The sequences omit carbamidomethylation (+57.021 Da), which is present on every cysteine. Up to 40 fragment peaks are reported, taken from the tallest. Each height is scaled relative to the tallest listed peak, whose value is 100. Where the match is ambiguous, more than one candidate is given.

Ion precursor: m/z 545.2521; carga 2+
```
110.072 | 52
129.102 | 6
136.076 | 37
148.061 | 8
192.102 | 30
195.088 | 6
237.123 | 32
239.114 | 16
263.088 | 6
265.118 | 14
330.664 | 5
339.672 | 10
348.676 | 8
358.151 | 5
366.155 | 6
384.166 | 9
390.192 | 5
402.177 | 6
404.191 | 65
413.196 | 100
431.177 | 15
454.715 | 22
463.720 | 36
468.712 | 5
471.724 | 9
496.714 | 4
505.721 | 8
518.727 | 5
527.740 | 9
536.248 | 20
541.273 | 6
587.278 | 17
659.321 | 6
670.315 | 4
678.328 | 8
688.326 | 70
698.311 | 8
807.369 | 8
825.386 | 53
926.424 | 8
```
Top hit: YTHTRPADE
Estimated confidence: 99%
Calculated mass: 1088.4887 Da
Share of listed intensity explained: 82%
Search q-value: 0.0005
Protein match: Inositol-1-monophosphatase (C7S16_1284, A0AAW9D278)
Position in protein: 259-267
Species: Burkholderia thailandensis
Order not fixed by the main ion series: P6-A7
Peak labels:
y1 148.061
y2 263.088
y4 431.177
y5 587.278
y6 688.326
y7 825.386
y7++ 413.196
y8 926.424
y8++ 463.720
b2 265.118
b3 402.177
b5 659.321
b8++ 471.724
y6-H2O 670.315
y7-H2O 807.369
y7-H2O++ 404.191
y8-H2O++ 454.715
b3-H2O 384.166
a2 237.123
precursor-H2O++ 536.248
TH internal 239.114
imm(H) 110.072
imm(Y) 136.076

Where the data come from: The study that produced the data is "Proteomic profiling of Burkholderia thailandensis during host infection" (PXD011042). Organisms in this study: Homo sapiens and Burkholderia thailandensis. The sample: extract: total lysate (input); fraction: gel band 9. Peptides were generated by digestion with trypsin. Acquisition was done on Q Exactive.